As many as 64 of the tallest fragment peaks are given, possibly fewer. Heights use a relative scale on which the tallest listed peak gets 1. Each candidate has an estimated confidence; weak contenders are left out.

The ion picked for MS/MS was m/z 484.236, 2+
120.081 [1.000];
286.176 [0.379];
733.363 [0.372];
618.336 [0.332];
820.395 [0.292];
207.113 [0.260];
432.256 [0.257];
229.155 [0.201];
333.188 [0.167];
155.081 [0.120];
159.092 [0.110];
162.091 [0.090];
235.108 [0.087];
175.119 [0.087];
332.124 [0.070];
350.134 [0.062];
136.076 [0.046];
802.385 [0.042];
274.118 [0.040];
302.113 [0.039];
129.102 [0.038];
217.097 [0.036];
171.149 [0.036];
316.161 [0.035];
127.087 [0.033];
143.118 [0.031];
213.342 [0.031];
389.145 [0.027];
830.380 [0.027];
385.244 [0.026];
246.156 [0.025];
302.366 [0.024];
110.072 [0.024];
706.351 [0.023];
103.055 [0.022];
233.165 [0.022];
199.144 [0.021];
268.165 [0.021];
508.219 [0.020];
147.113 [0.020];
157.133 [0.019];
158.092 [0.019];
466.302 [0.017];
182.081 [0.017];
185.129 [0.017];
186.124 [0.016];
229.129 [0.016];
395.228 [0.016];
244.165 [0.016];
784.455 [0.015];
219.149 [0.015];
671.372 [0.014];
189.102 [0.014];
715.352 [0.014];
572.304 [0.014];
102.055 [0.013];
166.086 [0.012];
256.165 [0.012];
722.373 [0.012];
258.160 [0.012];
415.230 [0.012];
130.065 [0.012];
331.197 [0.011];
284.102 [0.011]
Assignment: FSDWVSAR (confidence 99%)
Cleavages seen: 7 of 7
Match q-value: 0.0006
Precursor neutral mass: 966.457 Da
Residues whose order the peaks leave open: none
Fragment ions: 120.081 is imm. F | 733.363 is y6 | 618.336 is y5 | 820.395 is y7 | 207.113 is a2 | 432.256 is y4 | 333.188 is y3 | 159.092 is imm. W | 235.108 is b2 | 175.119 is y1 | 332.124 is b3-H2O | 350.134 is b3 | 802.385 is y7-H2O | 274.118 is internal DW-CO | 302.113 is internal DW | 217.097 is b2-H2O | 316.161 is y3-NH3 | 389.145 is internal SDW | 246.156 is y2 | 158.092 is y1-NH3 | 229.129 is y2-NH3 | 715.352 is y6-H2O | 415.230 is y4-NH3

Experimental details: The analysed material came from Legionella pneumophila. Proteolytic enzyme: trypsin. How were the spectra acquired? On Q Exactive, using HCD.